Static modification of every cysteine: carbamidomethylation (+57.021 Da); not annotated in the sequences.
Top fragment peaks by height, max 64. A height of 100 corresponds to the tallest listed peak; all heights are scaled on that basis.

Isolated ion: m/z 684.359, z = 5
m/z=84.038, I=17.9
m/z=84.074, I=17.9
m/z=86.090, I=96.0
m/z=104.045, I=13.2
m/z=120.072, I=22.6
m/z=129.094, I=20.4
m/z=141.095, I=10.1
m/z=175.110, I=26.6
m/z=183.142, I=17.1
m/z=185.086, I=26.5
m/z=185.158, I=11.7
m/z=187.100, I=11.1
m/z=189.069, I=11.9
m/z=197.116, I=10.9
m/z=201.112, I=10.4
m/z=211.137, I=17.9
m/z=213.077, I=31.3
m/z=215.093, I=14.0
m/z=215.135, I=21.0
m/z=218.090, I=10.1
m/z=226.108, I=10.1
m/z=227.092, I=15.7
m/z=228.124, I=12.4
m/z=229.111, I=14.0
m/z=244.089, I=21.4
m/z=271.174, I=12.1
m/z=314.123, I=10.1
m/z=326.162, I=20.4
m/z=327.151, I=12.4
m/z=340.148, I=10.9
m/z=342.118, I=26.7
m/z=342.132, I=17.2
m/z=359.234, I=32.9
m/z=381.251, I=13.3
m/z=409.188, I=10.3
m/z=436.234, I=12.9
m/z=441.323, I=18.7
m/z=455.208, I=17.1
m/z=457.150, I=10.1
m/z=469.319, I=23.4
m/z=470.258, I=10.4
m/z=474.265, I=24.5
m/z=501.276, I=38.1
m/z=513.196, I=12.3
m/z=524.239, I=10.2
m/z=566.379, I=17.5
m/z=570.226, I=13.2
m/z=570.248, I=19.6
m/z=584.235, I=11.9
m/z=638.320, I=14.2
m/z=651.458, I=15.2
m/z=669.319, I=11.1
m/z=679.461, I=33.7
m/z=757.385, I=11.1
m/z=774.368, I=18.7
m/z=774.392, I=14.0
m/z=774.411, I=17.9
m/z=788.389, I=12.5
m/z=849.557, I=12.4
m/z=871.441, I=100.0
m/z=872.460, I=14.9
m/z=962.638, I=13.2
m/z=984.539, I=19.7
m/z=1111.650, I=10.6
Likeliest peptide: KLNIPIIGIVDTNCDPDEIDVVIPANDDAIR
Certainty: fairly confident
Calculated mass: 3416.7497 Da; Explained intensity: 28%; Cleavages seen: 8 of 30; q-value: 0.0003; Protein's organism: Bacillus subtilis; Observed mass: 3416.759 Da
Fragment matches: y(2)-NH3 at 271.17, PDE internal at 342.13, y(3) at 359.23, PIIG internal at 381.25, b(4) at 469.32, y(4) at 474.27, PANDD internal at 513.20, PANDDA internal at 584.24, a(6) at 651.46, b(6) at 679.46, y(7) at 774.37, b(8) at 849.56, y(8) at 871.44, b(9) at 962.64

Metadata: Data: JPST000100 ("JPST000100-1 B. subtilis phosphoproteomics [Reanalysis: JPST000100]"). This sample is of Bacillus subtilis origin. Recorded for this sample: extract: phosphopeptide enrichment. Peptides were generated by digestion with trypsin. Spectra were acquired on TripleTOF 5600.